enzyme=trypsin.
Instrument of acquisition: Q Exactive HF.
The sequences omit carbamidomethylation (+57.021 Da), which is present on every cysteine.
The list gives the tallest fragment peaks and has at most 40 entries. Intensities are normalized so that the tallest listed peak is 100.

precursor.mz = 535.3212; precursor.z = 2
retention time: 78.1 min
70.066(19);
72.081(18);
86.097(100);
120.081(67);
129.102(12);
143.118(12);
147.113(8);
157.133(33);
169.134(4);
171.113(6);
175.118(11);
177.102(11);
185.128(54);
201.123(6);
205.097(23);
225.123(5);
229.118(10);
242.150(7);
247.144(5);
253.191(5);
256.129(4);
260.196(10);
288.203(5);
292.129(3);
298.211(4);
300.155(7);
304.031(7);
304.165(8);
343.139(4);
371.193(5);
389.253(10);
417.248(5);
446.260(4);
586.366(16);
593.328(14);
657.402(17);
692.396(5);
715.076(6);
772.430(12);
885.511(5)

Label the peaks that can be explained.
86.10 L/I immonium, 185.13 b2, 157.13 a2, 657.40 y6, 586.37 y5, 772.43 y7, 175.12 y1, 229.12 int. LD, 300.16 int. ALD, 242.15 int. QI, 201.12 int. LD-CO, 885.51 y8, 371.19 int. ALDA, 288.20 y2, 298.21 b3

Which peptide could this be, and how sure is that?
LALDAGQIIR, almost certain
Likely co-fragmented peptide: FGSSVFADIK, charge 2, m/z 535.78; its peaks: 147.11 y1, 205.10 b2, 260.20 y2, 292.13 b3, 446.26 y4, 593.33 y5, 692.40 y6